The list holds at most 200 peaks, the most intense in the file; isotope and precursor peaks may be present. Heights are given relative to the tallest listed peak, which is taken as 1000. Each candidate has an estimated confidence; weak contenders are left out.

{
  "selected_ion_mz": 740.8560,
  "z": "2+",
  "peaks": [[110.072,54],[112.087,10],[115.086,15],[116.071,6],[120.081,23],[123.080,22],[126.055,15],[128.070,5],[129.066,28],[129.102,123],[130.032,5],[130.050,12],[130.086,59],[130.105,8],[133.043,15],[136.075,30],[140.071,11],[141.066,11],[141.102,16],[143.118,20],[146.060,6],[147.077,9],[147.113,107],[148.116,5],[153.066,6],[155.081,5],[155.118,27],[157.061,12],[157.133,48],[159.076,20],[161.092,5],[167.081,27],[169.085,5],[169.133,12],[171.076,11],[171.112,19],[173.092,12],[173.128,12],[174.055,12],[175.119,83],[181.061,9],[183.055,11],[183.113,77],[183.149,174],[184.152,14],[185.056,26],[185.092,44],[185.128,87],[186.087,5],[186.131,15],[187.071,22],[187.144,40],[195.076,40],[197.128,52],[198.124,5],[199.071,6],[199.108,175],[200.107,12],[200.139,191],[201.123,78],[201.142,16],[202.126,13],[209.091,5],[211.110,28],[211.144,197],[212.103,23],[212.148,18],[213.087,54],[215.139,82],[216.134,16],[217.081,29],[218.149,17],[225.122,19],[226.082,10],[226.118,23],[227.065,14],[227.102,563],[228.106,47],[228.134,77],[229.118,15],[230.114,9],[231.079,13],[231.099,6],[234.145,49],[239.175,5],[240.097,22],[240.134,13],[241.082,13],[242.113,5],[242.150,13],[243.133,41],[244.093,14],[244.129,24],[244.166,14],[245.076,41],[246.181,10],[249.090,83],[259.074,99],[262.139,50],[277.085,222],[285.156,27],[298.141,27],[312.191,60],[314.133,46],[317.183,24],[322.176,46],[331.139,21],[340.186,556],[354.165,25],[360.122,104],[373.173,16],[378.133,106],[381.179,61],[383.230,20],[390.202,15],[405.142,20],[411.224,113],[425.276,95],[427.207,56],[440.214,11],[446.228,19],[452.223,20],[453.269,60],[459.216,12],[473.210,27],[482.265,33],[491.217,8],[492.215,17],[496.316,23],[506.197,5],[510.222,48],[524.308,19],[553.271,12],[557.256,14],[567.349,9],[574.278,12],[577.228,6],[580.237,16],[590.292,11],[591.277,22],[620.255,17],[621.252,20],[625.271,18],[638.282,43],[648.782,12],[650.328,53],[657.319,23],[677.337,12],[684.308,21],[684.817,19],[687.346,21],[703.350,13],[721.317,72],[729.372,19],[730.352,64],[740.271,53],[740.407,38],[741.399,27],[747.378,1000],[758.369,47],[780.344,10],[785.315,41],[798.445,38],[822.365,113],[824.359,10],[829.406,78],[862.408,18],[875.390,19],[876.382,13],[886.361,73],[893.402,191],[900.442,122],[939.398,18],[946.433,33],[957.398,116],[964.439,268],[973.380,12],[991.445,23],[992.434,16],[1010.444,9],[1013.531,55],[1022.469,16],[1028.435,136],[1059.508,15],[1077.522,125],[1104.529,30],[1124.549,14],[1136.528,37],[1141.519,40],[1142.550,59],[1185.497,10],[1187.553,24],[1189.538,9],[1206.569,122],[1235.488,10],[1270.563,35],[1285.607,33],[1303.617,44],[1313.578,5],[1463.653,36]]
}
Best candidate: LPEIAATM[Oxidation]QEM[Oxidation]SK, probability 99%
Explained intensity: 36%
Cleavages seen: 12 of 12
Protein: Charged multivesicular body protein 3 (Vps24, A0A1V0JHV4)
Position in protein: 120-132
Taxon: Spodoptera frugiperda
Fragment annotation: 147.113 y1, 234.145 y2, 381.179 y3, 510.222 y4, 638.282 y5, 785.315 y6, 886.361 y7, 957.398 y8, 1028.435 y9, 1141.519 y10, 1270.563 y11, 684.308 y12²⁺, 211.144 b2, 340.186 b3, 453.269 b4, 524.308 b5, 129.102 y1-H2O, 130.086 y1-NH3, 216.134 y2-H2O, 317.183 y3-CH4SO, 492.215 y4-H2O, 574.278 y5-CH4SO, 621.252 y5-NH3, 721.317 y6-CH4SO, 822.365 y7-CH4SO, 893.402 y8-CH4SO, 964.439 y9-CH4SO, 1077.522 y10-CH4SO, 1206.569 y11-CH4SO, 1303.617 y12-CH4SO, 322.176 b3-H2O, 183.149 a2, 312.191 a3, 425.276 a4, 226.118 internal AAT-H2O, 244.129 internal AAT, 405.142 internal M[Oxidation]QE, 411.224 internal PEIA, 148.116 y1+i, 184.152 a2+i, 212.148 b2+i

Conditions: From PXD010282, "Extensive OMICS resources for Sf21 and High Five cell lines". The study covers Spodoptera frugiperda and Trichoplusia ni. The sample: strain: Sf21; material: cells; extract: tryptic peptides, high pH reversed-phase prefractionated; method: MaxQuant Andromeda peak list, HCD FTMS. The digest was prepared with trypsin. Fragment peaks have been charge-reduced to 1+ wherever their charge could be determined.